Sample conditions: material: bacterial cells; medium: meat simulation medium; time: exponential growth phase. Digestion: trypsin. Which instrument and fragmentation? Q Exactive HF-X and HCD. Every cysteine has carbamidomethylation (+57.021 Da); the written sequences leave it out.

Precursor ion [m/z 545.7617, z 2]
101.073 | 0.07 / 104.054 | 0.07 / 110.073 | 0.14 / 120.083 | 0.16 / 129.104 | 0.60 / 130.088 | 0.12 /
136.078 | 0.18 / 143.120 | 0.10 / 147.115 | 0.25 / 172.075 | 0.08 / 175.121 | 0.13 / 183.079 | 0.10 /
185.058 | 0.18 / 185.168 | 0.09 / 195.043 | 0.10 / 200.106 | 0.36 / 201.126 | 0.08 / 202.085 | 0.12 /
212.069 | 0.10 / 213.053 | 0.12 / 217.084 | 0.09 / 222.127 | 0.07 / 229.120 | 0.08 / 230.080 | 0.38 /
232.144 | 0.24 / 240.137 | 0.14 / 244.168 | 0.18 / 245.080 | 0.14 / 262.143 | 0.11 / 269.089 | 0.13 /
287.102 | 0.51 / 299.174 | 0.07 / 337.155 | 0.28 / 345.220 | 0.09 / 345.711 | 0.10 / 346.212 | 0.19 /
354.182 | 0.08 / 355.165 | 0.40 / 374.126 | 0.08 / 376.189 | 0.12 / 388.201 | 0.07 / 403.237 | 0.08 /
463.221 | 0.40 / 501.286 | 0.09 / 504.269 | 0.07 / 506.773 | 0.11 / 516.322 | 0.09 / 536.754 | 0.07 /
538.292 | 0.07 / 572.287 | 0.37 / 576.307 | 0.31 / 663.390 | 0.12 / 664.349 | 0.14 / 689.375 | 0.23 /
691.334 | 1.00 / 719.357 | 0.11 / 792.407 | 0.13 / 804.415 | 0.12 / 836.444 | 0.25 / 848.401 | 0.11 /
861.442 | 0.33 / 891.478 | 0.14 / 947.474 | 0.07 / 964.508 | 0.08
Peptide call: DNGIDLSNDK 99%
Modified residues: none
Formula: C43H71N13O20
Calculated monoisotopic mass: 1089.4938 Da
Error: +13.8 ppm
Observed mass: 1089.509 Da
Residues whose order the peaks leave open: D1-N2
Annotated peaks: 129.104 is y1-H2O; 130.088 is y1-NH3; 147.115 is y1; 202.085 is a2; 212.069 is b2-H2O; 213.053 is b2-NH3; 230.080 is b2; 262.143 is y2; 269.089 is b3-H2O; 287.102 is b3; 376.189 is y3; 463.221 is y4; 536.754 is precursor-H2O^2; 576.307 is y5; 691.334 is y6; 804.415 is y7; 861.442 is y8